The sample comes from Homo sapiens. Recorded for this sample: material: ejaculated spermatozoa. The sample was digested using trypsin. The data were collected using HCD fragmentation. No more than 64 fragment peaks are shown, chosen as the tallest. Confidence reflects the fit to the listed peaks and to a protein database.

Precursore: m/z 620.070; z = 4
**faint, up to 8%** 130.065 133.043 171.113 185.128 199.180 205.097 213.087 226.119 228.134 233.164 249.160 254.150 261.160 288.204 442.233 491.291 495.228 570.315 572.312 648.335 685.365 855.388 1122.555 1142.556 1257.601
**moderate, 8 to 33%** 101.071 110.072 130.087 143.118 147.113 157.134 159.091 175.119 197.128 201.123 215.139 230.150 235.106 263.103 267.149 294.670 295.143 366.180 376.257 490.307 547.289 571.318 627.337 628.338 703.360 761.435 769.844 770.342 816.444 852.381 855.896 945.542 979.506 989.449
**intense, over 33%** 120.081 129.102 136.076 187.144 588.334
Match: TIKFPSQGTIFDYYIDPDTKK (0.99)
Mods: none | Theoretical neutral mass: 2476.2526 Da | Organism: Homo sapiens
Fragment ions:
101.071  immonium Q
120.081  immonium F
129.102  y1-H2O
130.087  y1-NH3
136.076  immonium Y
147.113  y1
187.144  a2
197.128  b2-H2O
213.087  internal DP
215.139  b2
230.150  internal TK
233.164  internal IF-CO
235.106  internal FD-CO
261.160  internal IF
263.103  internal FD
294.670  y5++
376.257  y3
442.233  internal PDTK
490.307  b4
588.334  y5
703.360  y6
816.444  y7
979.506  y8
1142.556  y9
1257.601  y10